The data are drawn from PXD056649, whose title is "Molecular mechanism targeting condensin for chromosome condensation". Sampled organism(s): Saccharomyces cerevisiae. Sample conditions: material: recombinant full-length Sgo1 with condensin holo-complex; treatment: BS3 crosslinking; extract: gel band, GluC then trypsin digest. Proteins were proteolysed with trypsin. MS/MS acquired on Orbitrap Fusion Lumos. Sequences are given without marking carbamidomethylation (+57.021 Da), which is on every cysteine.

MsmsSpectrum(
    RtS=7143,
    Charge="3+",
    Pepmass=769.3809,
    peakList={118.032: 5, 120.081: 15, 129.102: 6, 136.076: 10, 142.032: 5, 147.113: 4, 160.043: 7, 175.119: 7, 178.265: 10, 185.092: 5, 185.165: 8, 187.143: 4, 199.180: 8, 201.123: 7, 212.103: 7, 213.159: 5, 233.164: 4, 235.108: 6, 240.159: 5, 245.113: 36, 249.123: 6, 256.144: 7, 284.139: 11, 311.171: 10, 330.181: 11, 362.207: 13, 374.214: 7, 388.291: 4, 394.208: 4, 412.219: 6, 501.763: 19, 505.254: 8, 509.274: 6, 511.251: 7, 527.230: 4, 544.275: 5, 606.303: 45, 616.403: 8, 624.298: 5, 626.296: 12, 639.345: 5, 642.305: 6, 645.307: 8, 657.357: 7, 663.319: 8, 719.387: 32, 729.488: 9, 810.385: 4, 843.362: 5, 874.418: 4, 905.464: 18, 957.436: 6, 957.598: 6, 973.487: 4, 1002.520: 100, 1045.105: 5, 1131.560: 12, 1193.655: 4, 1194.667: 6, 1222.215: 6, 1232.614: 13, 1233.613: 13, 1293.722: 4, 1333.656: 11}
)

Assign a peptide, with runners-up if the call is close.
#1 FSLPSMPNVTTEPWITMAQR (near certain, 99%)

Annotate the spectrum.
imm F = 120.081, y1 = 175.119, internal PS = 185.092, internal SL = 201.123, internal PN = 212.103, b2 = 235.108, internal PW-CO = 256.144, internal PW = 284.139, internal PNV = 311.171, b3-H2O = 330.181, y3 = 374.214, internal PNVT = 412.219, y8 2+ = 501.763, y4 = 505.254, internal PSMPN = 527.230, y5 = 606.303, internal PSMPNV = 626.296, internal PNVTTE = 642.305, b6-H2O = 645.307, b6 = 663.319, y6 = 719.387, b8 = 874.418, y7 = 905.464, b9 = 973.487, y8 = 1002.520, y9 = 1131.560, y10 = 1232.614, y10 iso1 = 1233.613, y11 = 1333.656

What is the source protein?
Uncharacterized protein YLR149C (YLR149C, Q99296), residues 482 to 501.

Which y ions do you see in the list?
y1, y3, y4, y5, y6, y7, y8, y9, y10 and y11.

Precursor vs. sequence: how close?
The calculated value is m/z 769.3818, and the resulting error is -1.1 ppm.

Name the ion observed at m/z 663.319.
m/z 663.319, ion b6, the first 6 residues (FSLPSM), charge 1+.